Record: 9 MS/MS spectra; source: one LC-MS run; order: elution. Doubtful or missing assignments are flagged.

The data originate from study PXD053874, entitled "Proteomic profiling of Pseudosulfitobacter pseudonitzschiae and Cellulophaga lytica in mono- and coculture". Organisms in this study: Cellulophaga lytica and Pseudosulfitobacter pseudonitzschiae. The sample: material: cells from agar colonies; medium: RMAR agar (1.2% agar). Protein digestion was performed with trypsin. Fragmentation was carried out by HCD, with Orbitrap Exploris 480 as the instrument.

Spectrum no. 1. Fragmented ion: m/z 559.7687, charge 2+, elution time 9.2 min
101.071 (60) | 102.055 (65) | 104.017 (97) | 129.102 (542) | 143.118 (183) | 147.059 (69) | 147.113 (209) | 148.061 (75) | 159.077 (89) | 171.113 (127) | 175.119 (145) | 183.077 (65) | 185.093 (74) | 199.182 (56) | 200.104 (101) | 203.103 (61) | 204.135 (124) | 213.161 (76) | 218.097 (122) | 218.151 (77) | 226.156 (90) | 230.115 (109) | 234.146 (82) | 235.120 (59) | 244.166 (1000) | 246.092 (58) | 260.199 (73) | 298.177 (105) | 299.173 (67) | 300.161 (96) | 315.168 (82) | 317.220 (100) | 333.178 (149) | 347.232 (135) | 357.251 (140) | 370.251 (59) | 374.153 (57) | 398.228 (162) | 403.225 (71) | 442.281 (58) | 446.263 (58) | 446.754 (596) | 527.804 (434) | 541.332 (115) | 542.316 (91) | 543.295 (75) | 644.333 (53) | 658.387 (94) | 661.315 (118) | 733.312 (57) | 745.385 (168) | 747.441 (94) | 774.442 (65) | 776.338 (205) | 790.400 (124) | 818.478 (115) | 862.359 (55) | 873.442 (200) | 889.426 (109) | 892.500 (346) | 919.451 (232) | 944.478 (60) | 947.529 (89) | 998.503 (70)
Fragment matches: 101.071 (Imm-Q), 159.077 (b2), 175.119 (y1), 230.115 (b3), 661.315 (y5), 776.338 (y6), 889.426 (y7)
Assignment: SAALDSC[+71.0371]PQR 0.90
From protein: Small ribosomal subunit protein uS12 (rpsL, F0REY8); Residues: 21-30

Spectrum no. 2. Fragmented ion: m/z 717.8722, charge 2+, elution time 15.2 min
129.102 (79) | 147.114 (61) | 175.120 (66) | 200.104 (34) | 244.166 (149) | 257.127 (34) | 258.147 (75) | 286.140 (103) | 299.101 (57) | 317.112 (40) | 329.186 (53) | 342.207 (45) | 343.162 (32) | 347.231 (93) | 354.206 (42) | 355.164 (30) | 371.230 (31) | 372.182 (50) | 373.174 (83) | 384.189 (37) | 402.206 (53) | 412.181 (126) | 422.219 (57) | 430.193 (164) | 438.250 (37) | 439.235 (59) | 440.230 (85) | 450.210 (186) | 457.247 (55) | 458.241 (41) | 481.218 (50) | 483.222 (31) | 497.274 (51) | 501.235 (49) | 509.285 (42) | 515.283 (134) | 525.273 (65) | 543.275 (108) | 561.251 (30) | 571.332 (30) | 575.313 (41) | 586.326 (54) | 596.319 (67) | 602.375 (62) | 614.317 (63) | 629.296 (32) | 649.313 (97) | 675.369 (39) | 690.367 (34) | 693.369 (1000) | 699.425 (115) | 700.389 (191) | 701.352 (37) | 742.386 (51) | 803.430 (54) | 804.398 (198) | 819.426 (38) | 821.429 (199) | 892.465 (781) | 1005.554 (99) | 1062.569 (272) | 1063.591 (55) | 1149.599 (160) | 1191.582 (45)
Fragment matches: 129.102 (y1-H2O), 147.114 (y1), 200.104 (int(AQ)), 244.166 (y2), 258.147 (a3), 286.140 (b3), 355.164 (b4-H2O), 371.230 (int(LSGI)), 373.174 (b4), 384.189 (int(AQPS)), 402.206 (y8-H2O²⁺), 412.181 (b5-H2O), 430.193 (b5), 438.250 (y4), 450.210 (int(PSAGH)), 509.285 (y5), 515.283 (a6), 525.273 (b6-H2O), 543.275 (b6), 575.313 (y12²⁺), 586.326 (a7), 596.319 (y6), 614.317 (b7), 675.369 (y7-H2O), 693.369 (y7), 742.386 (b8), 803.430 (y8-H2O), 804.398 (y8-NH3), 821.429 (y8), 892.465 (y9), 1005.554 (y10), 1062.569 (y11), 1149.599 (y12), 1191.582 (b13)
Assignment: GDLSGIAQPSAGHPK 0.99
Calculated mass: 1433.7263 Da; Mass error: +2.5 ppm; Share of listed intensity explained: 73%; Backbone bonds with an ion: 11 of 14; From protein: Helicase HerA-like C-terminal domain-containing protein (Celly_2192, F0RF38); Residues: 85-99; Order not shown by the fragments: G1-L3, G12-H13

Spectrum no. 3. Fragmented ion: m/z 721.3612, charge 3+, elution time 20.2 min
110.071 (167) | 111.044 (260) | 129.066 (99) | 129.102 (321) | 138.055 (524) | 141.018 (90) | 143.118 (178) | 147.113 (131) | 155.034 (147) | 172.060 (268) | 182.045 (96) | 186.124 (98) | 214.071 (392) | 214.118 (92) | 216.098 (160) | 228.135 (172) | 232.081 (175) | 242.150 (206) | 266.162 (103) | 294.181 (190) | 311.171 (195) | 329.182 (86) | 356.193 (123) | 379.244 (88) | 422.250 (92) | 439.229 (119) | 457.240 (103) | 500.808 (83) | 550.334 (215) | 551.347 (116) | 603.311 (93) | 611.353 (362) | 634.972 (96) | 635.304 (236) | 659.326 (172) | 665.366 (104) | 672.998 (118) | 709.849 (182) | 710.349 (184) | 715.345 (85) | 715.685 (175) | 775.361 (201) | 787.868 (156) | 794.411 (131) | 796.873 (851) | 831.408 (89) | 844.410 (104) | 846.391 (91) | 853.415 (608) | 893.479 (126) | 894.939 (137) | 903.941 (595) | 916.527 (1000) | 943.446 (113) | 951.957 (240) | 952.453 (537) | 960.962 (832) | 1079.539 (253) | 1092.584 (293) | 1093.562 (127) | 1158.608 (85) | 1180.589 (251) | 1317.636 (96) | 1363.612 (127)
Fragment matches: 110.071 (Imm-H), 129.066 (b2), 129.102 (y1-H2O), 147.113 (y1), 216.098 (int(NT)), 228.135 (int(LN)), 242.150 (b3), 294.181 (y2), 311.171 (int(LNT-H2O)), 329.182 (int(LNT)), 356.193 (b4), 439.229 (b5-H2O), 457.240 (b5), 550.334 (y4), 635.304 (b12²⁺), 659.326 (y11²⁺), 665.366 (y5), 709.849 (y12²⁺), 710.349 (y12²⁺+i), 715.685 (prec-NH3³⁺), 787.868 (y13-H2O²⁺), 794.411 (y6), 796.873 (y13²⁺), 844.410 (y14-H2O²⁺), 853.415 (y14²⁺), 893.479 (y7), 894.939 (y15-H2O²⁺), 903.941 (y15²⁺), 951.957 (y16-H2O²⁺), 952.453 (y16-NH3²⁺), 960.962 (y16²⁺), 1079.539 (y9), 1180.589 (y10), 1317.636 (y11)
Assignment: AGLNTIC[+71.0371]THTGEVEDKQFK 0.90
From protein: Cys/Met metabolism pyridoxal-phosphate-dependent protein (Celly_3145, F0RE07); Residues: 6-24

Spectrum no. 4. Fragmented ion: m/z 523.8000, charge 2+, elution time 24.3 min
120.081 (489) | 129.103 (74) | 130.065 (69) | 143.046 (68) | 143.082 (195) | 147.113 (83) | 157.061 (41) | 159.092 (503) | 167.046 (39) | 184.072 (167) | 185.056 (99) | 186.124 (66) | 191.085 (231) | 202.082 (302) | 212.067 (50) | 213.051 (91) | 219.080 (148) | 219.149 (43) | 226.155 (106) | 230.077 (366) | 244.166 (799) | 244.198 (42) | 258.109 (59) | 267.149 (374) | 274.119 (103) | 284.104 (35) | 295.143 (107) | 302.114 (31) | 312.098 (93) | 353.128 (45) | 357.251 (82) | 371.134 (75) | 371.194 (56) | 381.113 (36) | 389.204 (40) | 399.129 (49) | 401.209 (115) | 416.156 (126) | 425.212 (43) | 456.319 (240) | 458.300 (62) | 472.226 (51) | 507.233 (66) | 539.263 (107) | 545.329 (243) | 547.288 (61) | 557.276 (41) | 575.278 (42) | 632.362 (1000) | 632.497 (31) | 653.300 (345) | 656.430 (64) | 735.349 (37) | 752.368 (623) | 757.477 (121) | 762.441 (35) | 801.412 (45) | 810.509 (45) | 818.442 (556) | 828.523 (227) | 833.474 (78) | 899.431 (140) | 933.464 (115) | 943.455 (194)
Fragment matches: 129.103 (y1-H2O), 147.113 (y1), 191.085 (a2), 219.080 (b2), 456.319 (y4), 656.430 (y6), 757.477 (y7), 801.412 (b8), 810.509 (y8-H2O), 828.523 (y8)
Assignment: SMATTVPLVK 0.90
Calculated mass: 1045.5842 Da; Mass error: +1.2 ppm; Share of listed intensity explained: 13%; Backbone bonds with an ion: 6 of 9; From protein: Phospho-N-acetylmuramoyl-pentapeptide-transferase (mraY, F0RDT0); Residues: 183-192; Order not shown by the fragments: S1-M2, T5-V6, P7-L8
Probable second peptide in the scan: NDWSSTLPK/2 at m/z 524.26, with 230.077 (b2), 244.166 (y2), 357.251 (y3), 416.156 (b3), 458.300 (y4), 545.329 (y5), 632.362 (y6), 818.442 (y7), 933.464 (y8)

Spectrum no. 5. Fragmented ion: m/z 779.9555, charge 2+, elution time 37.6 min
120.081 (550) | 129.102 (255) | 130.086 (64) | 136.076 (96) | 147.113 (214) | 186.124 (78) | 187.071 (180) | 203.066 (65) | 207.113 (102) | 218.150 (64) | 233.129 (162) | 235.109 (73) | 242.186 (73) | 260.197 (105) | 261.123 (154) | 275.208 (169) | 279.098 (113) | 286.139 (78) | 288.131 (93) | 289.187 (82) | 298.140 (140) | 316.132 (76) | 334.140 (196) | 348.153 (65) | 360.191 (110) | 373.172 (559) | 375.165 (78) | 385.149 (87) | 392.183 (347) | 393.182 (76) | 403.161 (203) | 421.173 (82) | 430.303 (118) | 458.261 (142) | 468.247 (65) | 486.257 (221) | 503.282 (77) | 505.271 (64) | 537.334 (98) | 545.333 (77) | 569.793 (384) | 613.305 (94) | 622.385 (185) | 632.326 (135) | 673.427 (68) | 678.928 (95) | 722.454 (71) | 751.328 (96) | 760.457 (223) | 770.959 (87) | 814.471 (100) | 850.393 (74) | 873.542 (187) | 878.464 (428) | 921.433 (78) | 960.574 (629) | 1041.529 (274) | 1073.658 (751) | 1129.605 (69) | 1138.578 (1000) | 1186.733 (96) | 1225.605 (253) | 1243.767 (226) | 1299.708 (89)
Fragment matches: 129.102 (y1-H2O), 130.086 (y1-NH3), 147.113 (y1), 203.066 (b2), 242.186 (y2-H2O), 260.197 (y2), 286.139 (int(DGI)), 298.140 (b3-H2O), 373.172 (b4), 430.303 (y4), 458.261 (a5), 468.247 (b5-H2O), 486.257 (b5), 537.334 (y10²⁺), 545.333 (y5), 622.385 (y12²⁺), 673.427 (y6), 678.928 (y13²⁺), 760.457 (y7), 770.959 (prec-H2O²⁺), 873.542 (y8), 960.574 (y9), 1073.658 (y10), 1129.605 (b11), 1186.733 (y11), 1243.767 (y12), 1299.708 (b13)
Assignment: DSLGILSLSKDGILK 0.99
Calculated mass: 1557.8978 Da; Mass error: -0.9 ppm; Share of listed intensity explained: 44%; Backbone bonds with an ion: 12 of 14; From protein: Phosphoadenosine phosphosulfate reductase (Celly_1969, F0RD90); Residues: 150-164; Order not shown by the fragments: D1-S2, G12-I13
Probable second peptide in the scan: EGFSPYVFEDVAAK/2 at m/z 779.88, with 187.071 (b2), 218.150 (y2), 289.187 (y3), 334.140 (b3), 421.173 (b4), 503.282 (y5), 632.326 (y6), 878.464 (y8), 1041.529 (y9), 1138.578 (y10), 1225.605 (y11)

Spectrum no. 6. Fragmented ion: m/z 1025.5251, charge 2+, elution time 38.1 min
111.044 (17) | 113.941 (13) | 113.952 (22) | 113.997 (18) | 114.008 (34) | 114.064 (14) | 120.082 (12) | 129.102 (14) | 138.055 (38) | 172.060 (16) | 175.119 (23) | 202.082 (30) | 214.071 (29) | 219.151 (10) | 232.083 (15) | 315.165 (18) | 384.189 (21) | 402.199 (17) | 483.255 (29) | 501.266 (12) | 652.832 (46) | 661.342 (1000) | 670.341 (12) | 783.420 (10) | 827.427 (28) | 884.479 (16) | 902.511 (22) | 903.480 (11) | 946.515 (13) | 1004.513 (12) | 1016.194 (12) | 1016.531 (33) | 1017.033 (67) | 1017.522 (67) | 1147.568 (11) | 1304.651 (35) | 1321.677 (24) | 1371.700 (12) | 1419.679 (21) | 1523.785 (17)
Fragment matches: 120.082 (Imm-F), 175.119 (y1), 202.082 (b2), 315.165 (b3), 384.189 (b4-H2O), 402.199 (b4), 483.255 (b5-H2O), 501.266 (b5), 652.832 (y10-NH3²⁺), 661.342 (y10²⁺), 670.341 (y5-NH3), 783.420 (y6-NH3), 1016.531 (prec-H2O²⁺), 1017.033 (prec-H2O²⁺+i), 1304.651 (y10-NH3), 1321.677 (y10), 1419.679 (y11-NH3)
Assignment: SNISVIDPFNYLNNQRR 0.90
Calculated mass: 2049.0392 Da; Mass error: -1.7 ppm; Share of listed intensity explained: 75%; Backbone bonds with an ion: 6 of 16; From protein: Beta-agarase (Celly_2860, F0RBM7); Residues: 312-328; Order not shown by the fragments: S1-N2, I6-D7, P8-R16

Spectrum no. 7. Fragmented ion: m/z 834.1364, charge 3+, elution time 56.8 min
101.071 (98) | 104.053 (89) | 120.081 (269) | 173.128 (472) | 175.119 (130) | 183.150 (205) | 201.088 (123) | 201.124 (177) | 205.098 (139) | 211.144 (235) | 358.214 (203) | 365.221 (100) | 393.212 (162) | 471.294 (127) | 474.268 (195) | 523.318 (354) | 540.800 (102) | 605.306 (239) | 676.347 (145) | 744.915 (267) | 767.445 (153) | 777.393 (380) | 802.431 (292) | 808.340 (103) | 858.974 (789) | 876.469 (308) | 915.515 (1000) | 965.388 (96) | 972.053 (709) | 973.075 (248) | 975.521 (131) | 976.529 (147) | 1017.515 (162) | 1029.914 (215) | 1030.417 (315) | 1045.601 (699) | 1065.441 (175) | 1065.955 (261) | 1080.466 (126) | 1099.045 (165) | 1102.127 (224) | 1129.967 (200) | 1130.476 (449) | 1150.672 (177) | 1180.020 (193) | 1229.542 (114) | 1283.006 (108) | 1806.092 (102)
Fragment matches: 101.071 (Imm-Q), 120.081 (Imm-F), 173.128 (int(LS-CO)), 175.119 (y1), 183.150 (int(PL-CO)), 201.088 (b2), 201.124 (int(LS)), 205.098 (int(FG)), 211.144 (int(PL)), 358.214 (int(PLF)), 393.212 (b4-H2O), 471.294 (int(PLFL)), 523.318 (y9²⁺), 744.915 (y13²⁺), 767.445 (y20³⁺), 802.431 (y14²⁺), 858.974 (y15²⁺), 915.515 (y16²⁺), 972.053 (y17²⁺), 1045.601 (y18²⁺), 1102.127 (y19²⁺), 1150.672 (y20²⁺)
Assignment: EAPLFLLLDQLSDVRNFGAIIR 0.90
Calculated mass: 2499.3849 Da; Mass error: +1.0 ppm; Share of listed intensity explained: 59%; Backbone bonds with an ion: 10 of 21; From protein: RNA methyltransferase, TrmH family, group 3 (Celly_2134, F0REY0); Residues: 94-115; Order not shown by the fragments: E1-A2, Q10-D13, V14-I21

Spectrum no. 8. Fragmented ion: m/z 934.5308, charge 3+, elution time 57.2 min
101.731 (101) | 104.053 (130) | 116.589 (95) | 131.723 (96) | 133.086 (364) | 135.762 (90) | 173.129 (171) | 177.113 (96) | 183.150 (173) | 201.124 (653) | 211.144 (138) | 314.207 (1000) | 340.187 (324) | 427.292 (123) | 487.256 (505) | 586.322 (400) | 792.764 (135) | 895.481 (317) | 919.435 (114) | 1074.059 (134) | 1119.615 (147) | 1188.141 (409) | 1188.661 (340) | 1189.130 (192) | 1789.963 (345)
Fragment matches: 104.053 (Imm-M), 173.129 (a2), 183.150 (int(LP-CO)), 201.124 (b2), 211.144 (int(LP)), 314.207 (b3), 340.187 (int(PIE)), 427.292 (b4), 487.256 (int(PIEF)), 586.322 (int(PIEFV)), 895.481 (y16²⁺), 1188.141 (y21²⁺), 1789.963 (y16)
Assignment: SILLPIEFVPETMLVSDILDSLTKK 0.60

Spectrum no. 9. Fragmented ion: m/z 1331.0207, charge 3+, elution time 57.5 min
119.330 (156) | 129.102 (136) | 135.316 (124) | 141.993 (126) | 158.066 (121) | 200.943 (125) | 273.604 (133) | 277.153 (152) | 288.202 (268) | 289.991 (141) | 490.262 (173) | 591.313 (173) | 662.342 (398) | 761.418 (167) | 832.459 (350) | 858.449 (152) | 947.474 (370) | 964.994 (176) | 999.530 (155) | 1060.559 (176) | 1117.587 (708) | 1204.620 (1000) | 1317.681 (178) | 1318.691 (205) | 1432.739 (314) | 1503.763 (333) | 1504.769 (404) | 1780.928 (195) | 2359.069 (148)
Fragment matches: 277.153 (int(IY)), 288.202 (y2), 490.262 (y4), 591.313 (y5), 662.342 (y6), 761.418 (y7), 832.459 (y8), 947.474 (y9), 1060.559 (y10), 1117.587 (y11), 1204.620 (y12), 1317.681 (y13), 1318.691 (y13+i), 1432.739 (y14), 1503.763 (y15), 1504.769 (y15+i)
Assignment: EEKLNVIEDLTSQLAENATIYLADISGLDAVATSDLR 0.90
Calculated mass: 3990.0321 Da; Mass error: +2.0 ppm; Share of listed intensity explained: 74%; Backbone bonds with an ion: 13 of 36; From protein: Large ribosomal subunit protein uL10 (rplJ, F0RA32); Residues: 4-40; Order not shown by the fragments: E1-L22, S34-D35, L36-R37